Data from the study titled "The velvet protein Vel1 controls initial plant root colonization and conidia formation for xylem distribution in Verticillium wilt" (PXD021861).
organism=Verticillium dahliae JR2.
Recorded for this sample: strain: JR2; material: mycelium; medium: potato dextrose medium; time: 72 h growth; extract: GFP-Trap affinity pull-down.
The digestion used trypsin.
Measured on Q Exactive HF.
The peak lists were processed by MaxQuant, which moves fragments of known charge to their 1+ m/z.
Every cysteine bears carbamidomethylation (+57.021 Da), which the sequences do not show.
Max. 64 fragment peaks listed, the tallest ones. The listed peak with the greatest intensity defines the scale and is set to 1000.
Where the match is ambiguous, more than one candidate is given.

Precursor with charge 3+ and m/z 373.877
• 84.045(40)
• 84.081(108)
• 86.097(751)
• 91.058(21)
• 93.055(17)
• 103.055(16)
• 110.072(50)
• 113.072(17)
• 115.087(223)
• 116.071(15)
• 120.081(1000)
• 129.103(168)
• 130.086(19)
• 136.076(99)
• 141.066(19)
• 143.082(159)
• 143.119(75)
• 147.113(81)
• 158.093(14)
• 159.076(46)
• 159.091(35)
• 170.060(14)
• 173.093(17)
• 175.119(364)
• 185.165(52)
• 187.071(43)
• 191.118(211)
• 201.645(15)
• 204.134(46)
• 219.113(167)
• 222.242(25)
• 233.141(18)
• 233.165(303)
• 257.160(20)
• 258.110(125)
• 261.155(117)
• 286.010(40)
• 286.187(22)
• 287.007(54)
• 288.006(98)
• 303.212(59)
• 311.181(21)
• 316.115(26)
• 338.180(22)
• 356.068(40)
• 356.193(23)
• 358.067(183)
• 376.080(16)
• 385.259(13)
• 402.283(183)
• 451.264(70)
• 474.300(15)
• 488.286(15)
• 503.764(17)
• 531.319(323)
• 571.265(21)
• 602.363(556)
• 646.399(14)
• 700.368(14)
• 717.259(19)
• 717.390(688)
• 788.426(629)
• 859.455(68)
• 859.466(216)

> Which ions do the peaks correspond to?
{"175.119": "y1 +R", "303.212": "y2 +K", "402.283": "y3 +V", "201.645": "y3++", "531.319": "y4 +E", "602.363": "y5 +A", "717.390": "y6 +D", "788.426": "y7 +A", "859.466": "y8 +A", "503.764": "y9++ +F", "158.093": "y1-NH3", "286.187": "y2-NH3", "385.259": "y3-NH3", "257.160": "y4-H2O++", "700.368": "y6-NH3", "233.165": "a2", "115.087": "internal AA-CO", "143.082": "internal AA", "159.076": "internal AD-CO", "187.071": "internal AD", "191.118": "internal FA-CO", "219.113": "internal FA", "258.110": "internal AAD", "316.115": "internal DAE", "84.045": "imm E-H2O", "84.081": "imm K-NH3", "86.097": "imm L/I", "120.081": "imm F"}

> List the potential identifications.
{"LFAADAEVKR": "99%"}